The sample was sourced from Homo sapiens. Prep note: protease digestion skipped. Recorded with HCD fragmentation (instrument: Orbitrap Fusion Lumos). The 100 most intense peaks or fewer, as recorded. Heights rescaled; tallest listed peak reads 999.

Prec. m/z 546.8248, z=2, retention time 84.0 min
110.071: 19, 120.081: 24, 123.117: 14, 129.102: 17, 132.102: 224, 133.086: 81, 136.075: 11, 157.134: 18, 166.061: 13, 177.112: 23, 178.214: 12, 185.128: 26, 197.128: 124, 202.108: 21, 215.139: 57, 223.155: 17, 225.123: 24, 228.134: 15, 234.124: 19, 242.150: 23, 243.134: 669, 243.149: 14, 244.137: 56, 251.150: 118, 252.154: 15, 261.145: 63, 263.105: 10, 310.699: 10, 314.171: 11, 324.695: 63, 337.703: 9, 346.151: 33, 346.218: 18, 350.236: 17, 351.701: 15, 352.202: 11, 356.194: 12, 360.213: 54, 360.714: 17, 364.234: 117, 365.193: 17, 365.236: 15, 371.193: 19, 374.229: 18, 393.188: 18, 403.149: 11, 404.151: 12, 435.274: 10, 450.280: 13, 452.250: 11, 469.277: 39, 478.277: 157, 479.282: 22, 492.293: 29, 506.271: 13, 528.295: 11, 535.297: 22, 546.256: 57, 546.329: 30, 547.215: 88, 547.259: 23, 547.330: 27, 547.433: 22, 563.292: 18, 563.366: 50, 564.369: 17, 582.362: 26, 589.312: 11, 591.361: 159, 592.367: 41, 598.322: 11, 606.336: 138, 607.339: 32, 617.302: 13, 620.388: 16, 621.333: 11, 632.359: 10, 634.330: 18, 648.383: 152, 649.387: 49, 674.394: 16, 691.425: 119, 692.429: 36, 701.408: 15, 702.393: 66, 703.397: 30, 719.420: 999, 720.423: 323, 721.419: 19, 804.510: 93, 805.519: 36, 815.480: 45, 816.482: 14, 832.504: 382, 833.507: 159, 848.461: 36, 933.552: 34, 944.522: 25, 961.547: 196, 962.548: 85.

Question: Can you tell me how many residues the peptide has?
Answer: Residue count: 10.

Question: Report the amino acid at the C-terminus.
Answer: Leucine or isoleucine [L/I].

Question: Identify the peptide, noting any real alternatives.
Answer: IHINIGALEL
Probability correct: 99%

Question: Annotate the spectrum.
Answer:
132.102 → y1
261.145 → y2
374.229 → y3
251.150 → b2
364.234 → b3
478.277 → b4
591.361 → b5
648.383 → b6
324.695 → b6(2+)
719.420 → b7
360.213 → b7(2+)
832.504 → b8
961.547 → b9
243.134 → y2-H2O
701.408 → b7-H2O
702.393 → b7-NH3
351.701 → b7-NH3(2+)
815.480 → b8-NH3
944.522 → b9-NH3
223.155 → a2
450.280 → a4
563.366 → a5
620.388 → a6
691.425 → a7
804.510 → a8
933.552 → a9
157.134 → internal AL-CO
185.128 → internal AL
228.134 → internal IN
242.150 → internal IGA
314.171 → internal ALE
356.194 → internal NIGA
365.193 → internal HIN
371.193 → internal GALE
110.071 → imm H
244.137 → y2-H2O 13C
252.154 → b2 13C
352.202 → b7-NH3(2+) 13C
360.714 → b7(2+) 13C
365.236 → b3 13C
479.282 → b4 13C
564.369 → a5 13C
592.367 → b5 13C
649.387 → b6 13C
692.429 → a7 13C
703.397 → b7-NH3 13C
720.423 → b7 13C
805.519 → a8 13C
816.482 → b8-NH3 13C
833.507 → b8 13C
962.548 → b9 13C

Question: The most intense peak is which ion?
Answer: The signal at m/z 719.420 is annotated b7: the first 7 residues (IHINIGA), charge 1+.

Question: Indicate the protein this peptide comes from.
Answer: Probable ATP-dependent RNA helicase DDX5 (DDX5, P17844), residues 298 to 307.

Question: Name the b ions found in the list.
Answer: b2, b3, b4, b5, b6, b7, b8 and b9.

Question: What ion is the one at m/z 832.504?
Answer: At m/z 832.504: b8, corresponding to the first 8 residues (IHINIGAL), charge 1+.